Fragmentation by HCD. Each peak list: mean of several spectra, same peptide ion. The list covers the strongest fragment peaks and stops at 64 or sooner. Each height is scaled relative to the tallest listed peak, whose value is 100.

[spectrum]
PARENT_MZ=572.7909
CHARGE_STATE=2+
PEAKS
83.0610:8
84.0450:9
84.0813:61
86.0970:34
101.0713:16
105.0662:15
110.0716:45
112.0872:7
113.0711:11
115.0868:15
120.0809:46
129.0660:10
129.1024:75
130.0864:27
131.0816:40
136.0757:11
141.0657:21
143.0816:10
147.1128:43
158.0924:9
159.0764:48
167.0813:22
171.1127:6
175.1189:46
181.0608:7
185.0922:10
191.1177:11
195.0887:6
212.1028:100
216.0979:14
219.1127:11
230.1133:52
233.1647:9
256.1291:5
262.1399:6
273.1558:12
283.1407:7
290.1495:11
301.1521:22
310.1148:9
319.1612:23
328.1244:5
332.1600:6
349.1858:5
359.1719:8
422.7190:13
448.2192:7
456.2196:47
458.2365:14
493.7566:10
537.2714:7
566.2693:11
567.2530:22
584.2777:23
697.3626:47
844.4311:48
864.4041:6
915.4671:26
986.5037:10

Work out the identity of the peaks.
y1+ +K	147.1128
y2+ +D	262.1399
y3+ +G	319.1612
y4+ +H	456.2196
y5+ +Q	584.2777
y6+ +I	697.3626
y6++	349.1858
y7+ +F	844.4311
y7++	422.7190
y8+ +A	915.4671
y8++	458.2365
y9+ +A	986.5037
y9++	493.7566
y10++ +S	537.2714
b2+ +AS	159.0764
b3+ +A	230.1133
b4+ +A	301.1521
b5+ +F	448.2192
y1-H2O+	129.1024
y1-NH3+	130.0864
y5-H2O+	566.2693
y5-NH3+	567.2530
b2-H2O+	141.0657
b3-H2O+	212.1028
b4-H2O+	283.1407
a2+	131.0816
a4+	273.1558
internal AA-CO	115.0868
internal AA	143.0816
internal AF-CO	191.1177
internal HG	195.0887
internal AF	219.1127
internal AAF	290.1495
internal HGD	310.1148
imm Q-NH3	84.0450
imm K-NH3	84.0813
imm L/I	86.0970
imm Q	101.0713
imm H	110.0716
imm F	120.0809

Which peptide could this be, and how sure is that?
ASAAFIQHGDK (99%)

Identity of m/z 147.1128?
For m/z 147.1128, the assignment is y1+: the last residue (K), charge 1+.

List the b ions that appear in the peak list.
b2, b3, b4 and b5.

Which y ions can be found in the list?
y1, y2, y3, y4, y5, y6, y7, y8, y9 and y10.

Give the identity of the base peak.
For m/z 212.1028, the assignment is b3-H2O+: the first 3 residues (ASA), charge 1+ after loss of water.